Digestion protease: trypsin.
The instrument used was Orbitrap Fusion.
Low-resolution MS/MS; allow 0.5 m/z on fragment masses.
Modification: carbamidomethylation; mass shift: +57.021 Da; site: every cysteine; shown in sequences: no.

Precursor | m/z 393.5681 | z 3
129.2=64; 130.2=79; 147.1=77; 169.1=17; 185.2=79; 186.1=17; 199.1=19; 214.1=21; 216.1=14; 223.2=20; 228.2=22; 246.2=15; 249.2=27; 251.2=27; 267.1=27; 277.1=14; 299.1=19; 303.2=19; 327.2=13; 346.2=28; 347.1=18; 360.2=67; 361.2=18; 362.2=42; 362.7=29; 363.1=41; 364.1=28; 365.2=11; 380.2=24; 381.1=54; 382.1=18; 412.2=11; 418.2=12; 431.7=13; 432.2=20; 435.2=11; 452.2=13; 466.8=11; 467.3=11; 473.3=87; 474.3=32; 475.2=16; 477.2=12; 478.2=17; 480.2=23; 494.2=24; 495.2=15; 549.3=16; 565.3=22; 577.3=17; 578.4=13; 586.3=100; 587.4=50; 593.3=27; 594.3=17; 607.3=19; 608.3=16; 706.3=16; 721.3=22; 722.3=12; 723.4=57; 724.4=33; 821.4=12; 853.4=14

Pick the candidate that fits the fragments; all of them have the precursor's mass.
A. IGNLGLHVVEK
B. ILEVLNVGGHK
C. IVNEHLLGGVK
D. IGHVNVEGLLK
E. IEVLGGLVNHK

Answer: C
Matching b and y ions: 5 for A, 7 for B, 12 for C, 3 for D and 5 for E.

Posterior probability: 99%
Ions assigned: 147.1 -> y1; 246.2 -> y2; 303.2 -> y3; 360.2 -> y4; 473.3 -> y5; 586.3 -> y6; 723.4 -> y7; 362.2 -> y7 2+; 327.2 -> b3; 593.3 -> b5; 706.3 -> b6; 467.3 -> b9 2+; 129.2 -> y1-H2O; 228.2 -> y2-H2O; 185.2 -> a2; 299.1 -> a3; 361.2 -> y4 isotope; 474.3 -> y5 isotope; 587.4 -> y6 isotope; 724.4 -> y7 isotope